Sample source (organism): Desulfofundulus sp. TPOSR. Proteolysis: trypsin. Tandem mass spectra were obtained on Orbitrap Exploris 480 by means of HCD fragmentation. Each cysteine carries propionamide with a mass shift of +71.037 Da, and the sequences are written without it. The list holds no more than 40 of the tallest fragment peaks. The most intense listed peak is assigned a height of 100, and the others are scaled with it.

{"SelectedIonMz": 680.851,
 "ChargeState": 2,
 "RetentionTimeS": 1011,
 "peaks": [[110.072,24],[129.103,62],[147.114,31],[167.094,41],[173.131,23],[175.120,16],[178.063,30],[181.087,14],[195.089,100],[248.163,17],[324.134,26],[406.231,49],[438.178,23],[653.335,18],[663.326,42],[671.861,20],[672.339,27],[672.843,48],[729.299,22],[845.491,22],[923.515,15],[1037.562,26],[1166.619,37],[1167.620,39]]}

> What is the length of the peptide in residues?
12 residues long.

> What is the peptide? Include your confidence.
GHENYQIIGTTK
Reliability: near certain, 99%

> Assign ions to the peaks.
147.114 -> y1 | 248.163 -> y2 | 406.231 -> y4 | 923.515 -> y8 | 1037.562 -> y9 | 1166.619 -> y10 | 195.089 -> b2 | 324.134 -> b3 | 438.178 -> b4 | 729.299 -> b6 | 129.103 -> y1-H2O | 167.094 -> a2 | 672.339 -> parent-NH3²⁺ | 110.072 -> imm H | 1167.620 -> y10 iso1

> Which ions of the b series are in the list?
b2, b3, b4 and b6.

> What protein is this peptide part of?
UDP-N-acetylmuramoyl-L-alanyl-D-glutamate--2,6-diaminopimelate ligase (murE, A0A1M6CC27, Desulfofundulus thermosubterraneus), residues 459 to 470.

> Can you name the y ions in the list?
y1, y2, y4, y8, y9 and y10.

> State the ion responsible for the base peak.
Ion: b2. m/z: 195.089. Corresponds to the first 2 residues (GH), charge 1+.